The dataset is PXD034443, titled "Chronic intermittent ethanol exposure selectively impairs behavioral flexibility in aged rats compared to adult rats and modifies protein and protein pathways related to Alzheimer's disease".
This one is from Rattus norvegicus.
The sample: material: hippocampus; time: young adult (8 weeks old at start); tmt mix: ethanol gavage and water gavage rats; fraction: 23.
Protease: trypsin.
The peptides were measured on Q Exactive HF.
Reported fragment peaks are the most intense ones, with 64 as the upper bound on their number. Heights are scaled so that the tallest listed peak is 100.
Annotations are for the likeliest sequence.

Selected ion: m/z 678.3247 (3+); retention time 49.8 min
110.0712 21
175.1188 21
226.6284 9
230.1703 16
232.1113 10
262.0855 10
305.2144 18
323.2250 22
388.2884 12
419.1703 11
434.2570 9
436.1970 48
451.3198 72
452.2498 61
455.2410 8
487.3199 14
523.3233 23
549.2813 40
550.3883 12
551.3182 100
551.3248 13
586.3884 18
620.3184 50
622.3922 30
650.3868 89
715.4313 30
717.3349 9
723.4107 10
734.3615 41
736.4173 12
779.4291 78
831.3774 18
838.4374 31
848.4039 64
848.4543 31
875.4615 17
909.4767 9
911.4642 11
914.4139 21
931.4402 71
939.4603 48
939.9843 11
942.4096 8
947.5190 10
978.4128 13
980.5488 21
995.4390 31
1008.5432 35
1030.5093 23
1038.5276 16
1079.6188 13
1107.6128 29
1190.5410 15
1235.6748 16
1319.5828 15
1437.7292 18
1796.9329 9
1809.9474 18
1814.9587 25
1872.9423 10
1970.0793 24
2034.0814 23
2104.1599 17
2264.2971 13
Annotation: {"y1": 175.1188, "y3": 436.1970, "y4": 549.2813, "y5": 620.3184, "y6": 734.3615, "y7": 848.4039, "y8": 995.4390, "b1": 452.2498, "b2": 551.3182, "b3": 650.3868, "b4": 779.4291, "b5": 939.4603, "b6": 1038.5276, "y3-NH3": 419.1703, "y6-NH3": 717.3349, "y7-NH3": 831.3774, "y8-CH4SO": 931.4402, "y8-NH3": 978.4128, "y9-CH4SO": 1030.5093, "y10-CH4SO": 1190.5410, "y11-CH4SO": 1319.5828, "b2-CH4SO": 487.3199, "b3-CH4SO": 586.3884, "b4-CH4SO": 715.4313, "b5-CH4SO": 875.4615, "a2": 523.3233, "a3": 622.3922, "a5": 911.4642, "int. M[Oxidation]N": 262.0855, "intact tag": 305.2144}
Putative peptide: [TMTpro]-M[Oxidation]VVEC[Carbamidomethyl]VM[Oxidation]NNAIC[Carbamidomethyl]TR - 99%
Theoretical neutral mass: 2031.9535 Da | Backbone bonds with an ion: 12 of 13 | Source protein: Fatty acid-binding protein 5 (Fabp5, P55053) | Protein positions: 116-129 | Neutral mass: 2031.952 Da | Order not fixed by the main ion series: C12-T13
Likely interfering peptide: [TMTpro]-RFDDAVVQSDM[Oxidation]K[TMTpro] (3+, m/z 679.03): y1 451.3198, b3 723.4107, b4 838.4374, b5 909.4767, b6 1008.5432, b7 1107.6128, b8 1235.6748, b10 1437.7292